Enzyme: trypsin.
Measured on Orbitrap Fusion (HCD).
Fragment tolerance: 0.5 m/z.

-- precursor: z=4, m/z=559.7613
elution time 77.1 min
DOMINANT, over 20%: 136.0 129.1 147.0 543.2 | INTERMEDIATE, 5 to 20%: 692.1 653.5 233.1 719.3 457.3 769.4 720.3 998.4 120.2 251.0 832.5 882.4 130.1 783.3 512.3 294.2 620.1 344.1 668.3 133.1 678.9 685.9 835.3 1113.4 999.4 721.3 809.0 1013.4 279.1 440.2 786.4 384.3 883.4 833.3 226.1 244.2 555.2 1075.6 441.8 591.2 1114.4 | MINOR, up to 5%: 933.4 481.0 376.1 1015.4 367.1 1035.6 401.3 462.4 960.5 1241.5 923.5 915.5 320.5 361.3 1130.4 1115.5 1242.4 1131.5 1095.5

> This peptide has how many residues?
17 amino acid residues.

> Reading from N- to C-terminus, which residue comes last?
K, that is, lysine.

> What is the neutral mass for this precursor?
Evaluating 4 × (m/z − 1.00728) gives 2235.016 Da.

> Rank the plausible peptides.
YDGFRETEYDKLFDYFK, near certain, 99%

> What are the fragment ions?
- y1, 147.0
- y2, 294.2
- y3, 457.3
- y5, 719.3
- y6, 832.5
- y7, 960.5
- y8, 1075.6
- y9++, 620.1
- y15+++, 653.5
- b2, 279.1
- b8, 998.4
- y1-H2O, 129.1
- y3-NH3, 440.2
- a2, 251.0
- Imm-F, 120.2
- Imm-Y, 136.0
- y6 isotope, 833.3
- b8 isotope, 999.4

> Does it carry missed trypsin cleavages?
missed=2; after R5 and K11.

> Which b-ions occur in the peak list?
b2 and b8.

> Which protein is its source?
FACT complex subunit SSRP1 (ssrp1, Q9W602), residues 74 to 90 (shared; other genes: 1).